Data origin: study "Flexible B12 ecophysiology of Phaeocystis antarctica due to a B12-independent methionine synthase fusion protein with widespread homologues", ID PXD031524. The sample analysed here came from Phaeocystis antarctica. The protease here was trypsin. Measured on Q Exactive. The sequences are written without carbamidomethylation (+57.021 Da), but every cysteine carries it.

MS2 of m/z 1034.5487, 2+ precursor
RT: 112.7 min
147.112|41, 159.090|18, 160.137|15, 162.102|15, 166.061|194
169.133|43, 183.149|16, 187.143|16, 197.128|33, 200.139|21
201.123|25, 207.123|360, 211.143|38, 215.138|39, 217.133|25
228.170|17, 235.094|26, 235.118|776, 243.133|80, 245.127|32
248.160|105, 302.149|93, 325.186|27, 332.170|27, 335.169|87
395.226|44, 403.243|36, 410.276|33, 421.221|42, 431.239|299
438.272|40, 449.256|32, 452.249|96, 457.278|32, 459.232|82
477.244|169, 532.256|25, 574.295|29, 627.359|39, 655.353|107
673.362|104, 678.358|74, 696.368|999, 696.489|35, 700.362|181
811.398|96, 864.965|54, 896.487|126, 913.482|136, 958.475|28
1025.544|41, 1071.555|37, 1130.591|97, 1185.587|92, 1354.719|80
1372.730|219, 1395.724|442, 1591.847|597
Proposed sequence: GGIPHPVPLELFDPFGFTK (near certain)
Modifications: none | Precursor mass error: -0.0 ppm | Bonds covered: 9 of 18 | Source protein: Chlorophyll a-b binding protein, chloroplastic (PANT1444_LOCUS2378, A0A7S0E0K2) | Protein's organism: Phaeocystis antarctica | Observed mass: 2067.083 Da
Peak assignments: 147.112 (y1+) | 200.139 (a3+) | 248.160 (y2+) | 302.149 (int. PFG) | 325.186 (b4+) | 332.170 (int. PHP) | 395.226 (y3+) | 431.239 (int. PHPV) | 452.249 (y4+) | 678.358 (y6-H2O+) | 696.368 (y6+) | 811.398 (y7+) | 958.475 (y8+) | 1025.544 (precursor-H2O++) | 1071.555 (y9+) | 1354.719 (b13-H2O+) | 1372.730 (b13+)